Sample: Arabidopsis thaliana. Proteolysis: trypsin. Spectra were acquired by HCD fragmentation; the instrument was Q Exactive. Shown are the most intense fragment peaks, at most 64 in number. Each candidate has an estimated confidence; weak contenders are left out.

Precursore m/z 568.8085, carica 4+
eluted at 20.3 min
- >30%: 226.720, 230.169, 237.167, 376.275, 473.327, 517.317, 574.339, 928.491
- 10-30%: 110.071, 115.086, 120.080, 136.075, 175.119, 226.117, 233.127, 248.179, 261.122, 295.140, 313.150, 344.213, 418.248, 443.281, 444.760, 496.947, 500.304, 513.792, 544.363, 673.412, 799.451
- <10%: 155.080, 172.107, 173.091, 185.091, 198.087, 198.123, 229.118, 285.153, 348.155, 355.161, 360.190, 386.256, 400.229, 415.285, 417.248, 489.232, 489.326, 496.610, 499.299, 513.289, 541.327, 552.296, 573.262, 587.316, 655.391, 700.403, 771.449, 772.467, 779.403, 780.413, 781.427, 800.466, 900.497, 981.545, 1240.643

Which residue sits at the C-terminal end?
Lysine [K].

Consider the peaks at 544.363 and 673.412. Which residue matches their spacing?
They sit 129.049 apart, and that matches glutamate (E) (residue mass 129.043).

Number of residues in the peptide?
17 residues.

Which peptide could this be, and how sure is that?
(tmt)-STVGPQEPQSPYVEAPK(tmt)
Certainty: secure, 99%
Competing matches: nothing close

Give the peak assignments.
m/z 136.075: immonium Y
m/z 155.080: internal GP
m/z 185.091: internal SP
m/z 198.123: internal PQ-CO
m/z 226.117: internal PQ
m/z 229.118: internal VE
m/z 230.169: intact tag
m/z 233.127: internal PY-CO
m/z 237.167: y2 2+
m/z 261.122: internal PY
m/z 295.140: internal PQS-H2O
m/z 313.150: internal PQS
m/z 348.155: internal SPY
m/z 355.161: internal PQE
m/z 360.190: internal PYV
m/z 376.275: y1
m/z 418.248: b2
m/z 473.327: y2
m/z 489.232: internal PYVE
m/z 489.326: a3
m/z 499.299: b3-H2O
m/z 517.317: b3
m/z 544.363: y3
m/z 573.262: internal PQSPY
m/z 574.339: b4
m/z 655.391: y4-H2O
m/z 673.412: y4
m/z 771.449: a6
m/z 772.467: y5
m/z 781.427: b6-H2O
m/z 799.451: b6
m/z 800.466: b6 isotope
m/z 900.497: a7
m/z 928.491: b7
m/z 1240.643: b10

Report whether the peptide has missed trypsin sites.
Zero.

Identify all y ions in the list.
y1, y2, y3, y4 and y5.